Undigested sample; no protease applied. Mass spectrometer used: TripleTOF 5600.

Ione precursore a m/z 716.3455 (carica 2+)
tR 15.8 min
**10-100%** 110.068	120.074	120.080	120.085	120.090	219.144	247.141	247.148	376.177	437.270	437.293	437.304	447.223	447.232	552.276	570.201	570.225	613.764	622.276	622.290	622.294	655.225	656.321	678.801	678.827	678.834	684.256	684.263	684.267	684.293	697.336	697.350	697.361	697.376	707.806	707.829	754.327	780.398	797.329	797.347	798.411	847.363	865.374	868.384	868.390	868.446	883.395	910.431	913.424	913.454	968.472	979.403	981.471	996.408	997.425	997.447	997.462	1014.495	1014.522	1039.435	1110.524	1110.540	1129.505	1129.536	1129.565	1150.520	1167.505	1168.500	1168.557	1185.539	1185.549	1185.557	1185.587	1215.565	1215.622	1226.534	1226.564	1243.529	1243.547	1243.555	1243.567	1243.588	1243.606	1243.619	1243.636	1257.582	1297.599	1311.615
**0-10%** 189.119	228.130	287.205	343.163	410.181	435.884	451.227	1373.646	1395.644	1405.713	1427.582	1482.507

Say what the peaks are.
m/z 189.119: y2 +LG
m/z 1185.539: y11
m/z 247.141: b2 +FV
m/z 376.177: b3 +E
m/z 447.223: b4 +A
m/z 697.361: b6 +IH
m/z 798.411: b7 +T
m/z 913.454: b8 +D
m/z 1014.495: b9 +T
m/z 1129.505: b10 +D
m/z 1243.555: b11 +N
m/z 622.290: b11 2+
m/z 678.827: b12 2+ +L
m/z 1039.435: y10-NH3
m/z 1167.505: y11-H2O
m/z 1168.500: y11-NH3
m/z 780.398: b7-H2O
m/z 1226.534: b11-NH3
m/z 613.764: b11-NH3 2+
m/z 219.144: a2
m/z 1215.565: a11
m/z 707.829: parent-NH3 2+
m/z 343.163: DNL internal
m/z 451.227: EAIH internal
m/z 120.080: immonium F

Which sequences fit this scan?
FVEAIHTDTDNLG (very strong, 99%)

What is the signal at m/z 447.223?
The ion at m/z 447.223 is b4, corresponding to the first 4 residues (FVEA), charge 1+.